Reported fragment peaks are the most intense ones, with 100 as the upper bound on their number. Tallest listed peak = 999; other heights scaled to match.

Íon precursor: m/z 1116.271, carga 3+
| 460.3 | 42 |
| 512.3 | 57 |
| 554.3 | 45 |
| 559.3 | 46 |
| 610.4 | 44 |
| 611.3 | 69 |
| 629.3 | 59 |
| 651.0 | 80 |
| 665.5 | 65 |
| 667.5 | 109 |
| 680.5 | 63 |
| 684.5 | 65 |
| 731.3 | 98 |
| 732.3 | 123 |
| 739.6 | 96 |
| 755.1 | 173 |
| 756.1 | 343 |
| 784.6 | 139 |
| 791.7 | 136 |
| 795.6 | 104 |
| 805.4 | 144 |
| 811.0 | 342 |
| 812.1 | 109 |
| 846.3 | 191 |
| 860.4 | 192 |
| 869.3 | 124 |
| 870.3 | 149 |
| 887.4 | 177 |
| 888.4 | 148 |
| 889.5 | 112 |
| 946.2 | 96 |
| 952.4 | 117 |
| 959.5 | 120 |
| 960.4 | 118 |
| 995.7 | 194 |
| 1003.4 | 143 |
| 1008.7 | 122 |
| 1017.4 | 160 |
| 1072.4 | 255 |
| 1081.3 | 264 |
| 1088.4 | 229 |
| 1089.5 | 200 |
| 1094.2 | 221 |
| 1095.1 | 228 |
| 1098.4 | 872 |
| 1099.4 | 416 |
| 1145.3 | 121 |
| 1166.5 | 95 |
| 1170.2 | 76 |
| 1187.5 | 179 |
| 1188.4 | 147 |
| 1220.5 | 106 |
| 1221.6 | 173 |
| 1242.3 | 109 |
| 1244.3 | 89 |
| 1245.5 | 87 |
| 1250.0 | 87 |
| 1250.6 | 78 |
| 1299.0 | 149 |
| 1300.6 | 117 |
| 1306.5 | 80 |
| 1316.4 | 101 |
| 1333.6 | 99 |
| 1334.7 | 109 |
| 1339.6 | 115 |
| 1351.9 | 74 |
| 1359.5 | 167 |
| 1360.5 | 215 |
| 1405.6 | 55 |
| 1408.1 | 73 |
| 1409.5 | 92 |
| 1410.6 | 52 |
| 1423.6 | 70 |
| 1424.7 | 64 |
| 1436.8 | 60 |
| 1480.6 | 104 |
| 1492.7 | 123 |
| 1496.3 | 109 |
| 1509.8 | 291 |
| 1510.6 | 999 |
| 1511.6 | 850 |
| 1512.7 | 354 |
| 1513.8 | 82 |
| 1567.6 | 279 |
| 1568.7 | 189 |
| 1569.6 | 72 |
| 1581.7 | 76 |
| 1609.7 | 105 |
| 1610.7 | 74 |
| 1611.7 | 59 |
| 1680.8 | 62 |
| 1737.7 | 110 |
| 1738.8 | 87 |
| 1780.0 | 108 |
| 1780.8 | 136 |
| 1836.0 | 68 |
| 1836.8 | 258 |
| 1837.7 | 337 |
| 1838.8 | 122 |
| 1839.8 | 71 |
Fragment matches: 1510.6 is y12+, 1511.6 is y12+ iso1, 756.1 is y12++, 1837.7 is b17+ iso1, 1836.8 is b17+, 860.4 is b16-H2O++ or y14-H2O++, 846.3 is b7+, 755.1 is b14++, 805.4 is b15++ or y13++, 869.3 is y14++ or b16++, 1492.7 is y12-H2O+, 1737.7 is b16+ or y14+, 1220.5 is b21-H2O++, 1609.7 is b15+ or y13+, 1250.6 is b11-NH3+, 1423.6 is a13+, 559.3 is y9++
Best candidate: VQHQPQKRPPAPSGTQVHQQK[Succinyl]GPPLPRPR
Match probability: 35%
Observed mass: 3345.791 Da

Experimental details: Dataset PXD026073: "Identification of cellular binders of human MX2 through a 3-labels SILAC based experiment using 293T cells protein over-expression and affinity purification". The sample under study is from Homo sapiens. Sample conditions: strain: 293T; material: cell lysate; extract: streptavidin affinity purification. The protease here was trypsin. Which instrument? LTQ Orbitrap Velos. MS2 resolution: low (0.5 m/z tolerance).